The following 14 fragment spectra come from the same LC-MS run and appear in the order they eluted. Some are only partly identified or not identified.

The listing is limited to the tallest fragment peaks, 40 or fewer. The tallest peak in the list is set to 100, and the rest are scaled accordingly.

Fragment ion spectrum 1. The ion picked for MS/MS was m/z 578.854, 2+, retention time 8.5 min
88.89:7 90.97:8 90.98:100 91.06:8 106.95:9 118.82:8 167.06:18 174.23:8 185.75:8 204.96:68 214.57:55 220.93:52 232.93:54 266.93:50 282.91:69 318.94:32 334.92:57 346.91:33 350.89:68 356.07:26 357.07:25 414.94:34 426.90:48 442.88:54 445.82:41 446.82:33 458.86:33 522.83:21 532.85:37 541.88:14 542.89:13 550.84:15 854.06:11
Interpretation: no peptide assigned

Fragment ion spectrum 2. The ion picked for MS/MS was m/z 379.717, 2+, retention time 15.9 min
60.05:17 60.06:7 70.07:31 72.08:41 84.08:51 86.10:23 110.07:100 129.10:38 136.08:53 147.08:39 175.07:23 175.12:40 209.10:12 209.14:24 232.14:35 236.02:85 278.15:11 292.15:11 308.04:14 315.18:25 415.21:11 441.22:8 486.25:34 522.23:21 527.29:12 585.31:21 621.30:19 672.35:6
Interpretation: no peptide assigned

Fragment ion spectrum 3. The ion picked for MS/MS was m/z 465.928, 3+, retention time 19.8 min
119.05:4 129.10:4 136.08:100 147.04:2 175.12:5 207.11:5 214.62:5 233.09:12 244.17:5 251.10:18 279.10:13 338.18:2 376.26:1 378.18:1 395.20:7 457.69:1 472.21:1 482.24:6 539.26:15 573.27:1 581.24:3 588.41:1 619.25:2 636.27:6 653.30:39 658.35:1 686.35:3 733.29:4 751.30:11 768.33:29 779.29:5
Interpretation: unidentified

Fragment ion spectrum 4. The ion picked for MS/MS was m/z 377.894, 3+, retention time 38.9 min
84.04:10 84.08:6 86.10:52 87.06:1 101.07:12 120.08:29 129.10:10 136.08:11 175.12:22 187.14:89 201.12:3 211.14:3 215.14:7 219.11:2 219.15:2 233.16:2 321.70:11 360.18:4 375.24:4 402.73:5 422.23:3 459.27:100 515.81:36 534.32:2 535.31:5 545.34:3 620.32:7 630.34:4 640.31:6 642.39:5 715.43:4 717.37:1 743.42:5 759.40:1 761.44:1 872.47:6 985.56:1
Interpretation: unidentified

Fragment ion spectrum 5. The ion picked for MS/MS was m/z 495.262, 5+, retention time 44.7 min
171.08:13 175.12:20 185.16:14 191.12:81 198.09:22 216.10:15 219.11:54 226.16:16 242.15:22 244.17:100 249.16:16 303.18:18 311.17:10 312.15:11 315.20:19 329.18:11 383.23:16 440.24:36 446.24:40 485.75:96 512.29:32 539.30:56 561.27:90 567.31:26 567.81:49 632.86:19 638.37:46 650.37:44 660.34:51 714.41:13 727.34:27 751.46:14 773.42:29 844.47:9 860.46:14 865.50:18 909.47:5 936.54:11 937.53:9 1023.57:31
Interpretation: no peptide assigned
Seems to contain ions of: QSLVDMAPK [z=2] - b2 at 216.10 | y2 at 244.17 | y3 at 315.20 | b3 at 329.18 | y4 at 446.24 | y5 at 561.27 | y6 at 660.34 | y7 at 773.42 | y8 at 860.46

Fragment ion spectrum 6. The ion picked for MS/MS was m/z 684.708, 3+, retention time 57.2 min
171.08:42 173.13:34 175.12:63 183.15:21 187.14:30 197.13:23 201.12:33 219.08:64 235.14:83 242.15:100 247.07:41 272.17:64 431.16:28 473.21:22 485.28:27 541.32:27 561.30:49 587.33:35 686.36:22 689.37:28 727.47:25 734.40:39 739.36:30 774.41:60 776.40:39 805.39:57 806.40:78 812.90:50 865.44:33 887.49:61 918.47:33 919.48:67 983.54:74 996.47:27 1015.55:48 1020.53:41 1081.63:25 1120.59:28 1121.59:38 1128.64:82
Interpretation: GPEGIRGLPGVEGPRGPPGPR
Probability: 40%
Peak identities:
171.08 42 ?
173.13 34 ?
175.12 63 y1
183.15 21 ?
187.14 30 ?
197.13 23 ?
201.12 33 ?
219.08 64 ?
235.14 83 ?
242.15 100 ?
247.07 41 ?
272.17 64 y2
431.16 28 ?
473.21 22 ?
485.28 27 ?
541.32 27 ?
561.30 49 ?
587.33 35 ?
686.36 22 ?
689.37 28 ?
727.47 25 ?
734.40 39 ?
739.36 30 ?
774.41 60 ?
776.40 39 ?
805.39 57 ?
806.40 78 ?
812.90 50 ?
865.44 33 ?
887.49 61 ?
918.47 33 ?
919.48 67 ?
983.54 74 ?
996.47 27 ?
1015.55 48 b11-H2O
1020.53 41 ?
1081.63 25 ?
1120.59 28 ?
1121.59 38 ?
1128.64 82 ?
Probably co-isolated: LTSDAEKQSVMMFGQNLR [z=3] - y5 at 587.33 | y6 at 734.40 | y7 at 865.44 | y8 at 996.47

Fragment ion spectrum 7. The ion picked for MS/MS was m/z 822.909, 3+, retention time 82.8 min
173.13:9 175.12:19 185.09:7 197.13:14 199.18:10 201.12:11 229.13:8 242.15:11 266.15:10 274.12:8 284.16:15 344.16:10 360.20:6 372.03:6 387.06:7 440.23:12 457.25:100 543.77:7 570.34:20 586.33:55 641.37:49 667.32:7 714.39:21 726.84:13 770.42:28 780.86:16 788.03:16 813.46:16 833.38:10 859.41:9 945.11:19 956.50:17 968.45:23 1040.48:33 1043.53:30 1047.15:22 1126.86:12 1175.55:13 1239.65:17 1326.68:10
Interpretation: unknown

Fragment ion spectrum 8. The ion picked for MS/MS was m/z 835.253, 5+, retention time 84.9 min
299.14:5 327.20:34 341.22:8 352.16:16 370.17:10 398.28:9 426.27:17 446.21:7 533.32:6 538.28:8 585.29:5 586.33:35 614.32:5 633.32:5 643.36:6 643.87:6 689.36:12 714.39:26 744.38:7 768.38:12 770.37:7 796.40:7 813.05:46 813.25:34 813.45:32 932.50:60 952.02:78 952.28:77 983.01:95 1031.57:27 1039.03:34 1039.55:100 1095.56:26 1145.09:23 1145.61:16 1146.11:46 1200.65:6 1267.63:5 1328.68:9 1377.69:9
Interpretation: M(ox)RGMLASGAPNLVIPICTLIQLFLCGIWLVTSPPFIDR
Probability: 15%
Also possible: MRGM(ox)LASGAPNLVIPICTLIQLFLCGIWLVTSPPFIDR 10%
The doubt is over which residue is modified.
Peak identities, taking the likeliest candidate:
299.14 5 ?
327.20 34 ?
341.22 8 ?
352.16 16 ?
370.17 10 ?
398.28 9 ?
426.27 17 ?
446.21 7 b9++
533.32 6 ?
538.28 8 ?
585.29 5 ?
586.33 35 ?
614.32 5 ?
633.32 5 ?
643.36 6 ?
643.87 6 ?
689.36 12 ?
714.39 26 b14++
744.38 7 ?
768.38 12 ?
770.37 7 ?
796.40 7 ?
813.05 46 ?
813.25 34 ?
813.45 32 ?
932.50 60 y8
952.02 78 ?
952.28 77 ?
983.01 95 ?
1031.57 27 y9
1039.03 34 ?
1039.55 100 ?
1095.56 26 ?
1145.09 23 ?
1145.61 16 ?
1146.11 46 b22-H2O++
1200.65 6 ?
1267.63 5 ?
1328.68 9 ?
1377.69 9 ?

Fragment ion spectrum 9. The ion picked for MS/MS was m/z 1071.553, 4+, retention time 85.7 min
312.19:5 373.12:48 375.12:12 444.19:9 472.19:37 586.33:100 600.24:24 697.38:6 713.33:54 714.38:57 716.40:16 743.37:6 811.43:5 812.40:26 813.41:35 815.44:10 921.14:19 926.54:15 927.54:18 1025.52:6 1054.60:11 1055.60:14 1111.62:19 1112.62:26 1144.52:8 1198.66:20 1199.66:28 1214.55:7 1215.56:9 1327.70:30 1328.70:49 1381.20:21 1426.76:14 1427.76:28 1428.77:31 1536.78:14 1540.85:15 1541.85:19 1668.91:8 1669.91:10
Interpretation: no reliable match

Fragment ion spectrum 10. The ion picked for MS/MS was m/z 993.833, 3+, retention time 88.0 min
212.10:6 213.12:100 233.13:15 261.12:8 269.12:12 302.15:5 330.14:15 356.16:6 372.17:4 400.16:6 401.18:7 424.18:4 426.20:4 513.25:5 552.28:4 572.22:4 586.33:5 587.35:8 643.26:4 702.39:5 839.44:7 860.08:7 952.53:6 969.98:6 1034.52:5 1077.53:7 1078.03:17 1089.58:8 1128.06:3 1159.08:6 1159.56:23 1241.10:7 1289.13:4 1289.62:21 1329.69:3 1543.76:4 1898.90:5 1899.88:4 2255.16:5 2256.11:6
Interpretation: none found

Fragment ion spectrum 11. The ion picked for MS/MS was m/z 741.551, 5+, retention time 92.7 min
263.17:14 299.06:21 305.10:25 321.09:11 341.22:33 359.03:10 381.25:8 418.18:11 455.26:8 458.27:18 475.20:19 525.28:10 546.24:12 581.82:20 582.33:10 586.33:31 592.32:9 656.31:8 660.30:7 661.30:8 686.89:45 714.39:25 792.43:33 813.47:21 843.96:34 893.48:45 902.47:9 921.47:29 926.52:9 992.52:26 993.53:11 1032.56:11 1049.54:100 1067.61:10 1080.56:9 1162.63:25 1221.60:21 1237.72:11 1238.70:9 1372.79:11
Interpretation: not identified

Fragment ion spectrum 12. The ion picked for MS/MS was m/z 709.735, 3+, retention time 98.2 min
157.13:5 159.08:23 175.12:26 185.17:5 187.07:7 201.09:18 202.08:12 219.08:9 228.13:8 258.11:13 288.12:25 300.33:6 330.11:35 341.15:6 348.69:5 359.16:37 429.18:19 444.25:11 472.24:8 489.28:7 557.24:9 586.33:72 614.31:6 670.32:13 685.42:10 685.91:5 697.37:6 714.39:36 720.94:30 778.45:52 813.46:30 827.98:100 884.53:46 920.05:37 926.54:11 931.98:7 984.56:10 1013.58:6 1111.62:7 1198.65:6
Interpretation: no peptide assigned

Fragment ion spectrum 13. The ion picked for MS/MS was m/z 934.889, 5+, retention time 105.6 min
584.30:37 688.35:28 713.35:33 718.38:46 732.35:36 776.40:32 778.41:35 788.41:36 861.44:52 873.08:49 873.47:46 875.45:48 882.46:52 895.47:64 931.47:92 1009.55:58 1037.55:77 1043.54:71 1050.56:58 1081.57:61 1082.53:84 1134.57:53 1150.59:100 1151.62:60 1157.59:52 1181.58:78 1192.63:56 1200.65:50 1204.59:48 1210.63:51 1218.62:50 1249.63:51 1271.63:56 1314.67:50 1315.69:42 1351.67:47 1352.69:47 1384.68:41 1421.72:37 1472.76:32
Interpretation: not identified

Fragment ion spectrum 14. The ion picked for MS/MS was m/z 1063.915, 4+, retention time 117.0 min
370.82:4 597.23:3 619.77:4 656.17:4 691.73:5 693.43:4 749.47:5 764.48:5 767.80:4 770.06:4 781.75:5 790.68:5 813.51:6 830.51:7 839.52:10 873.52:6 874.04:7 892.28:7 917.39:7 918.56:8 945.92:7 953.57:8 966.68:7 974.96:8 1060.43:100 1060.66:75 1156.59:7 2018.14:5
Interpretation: unassigned

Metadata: Sample source (organism): Mus musculus. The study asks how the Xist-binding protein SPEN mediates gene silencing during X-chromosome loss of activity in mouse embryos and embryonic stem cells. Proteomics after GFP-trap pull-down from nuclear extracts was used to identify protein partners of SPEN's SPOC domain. Sample details: material: nuclear extract; extract: GFP-trap immunoprecipitate. Enzyme: trypsin. Instrument = Q Exactive HF-X; fragmentation = HCD.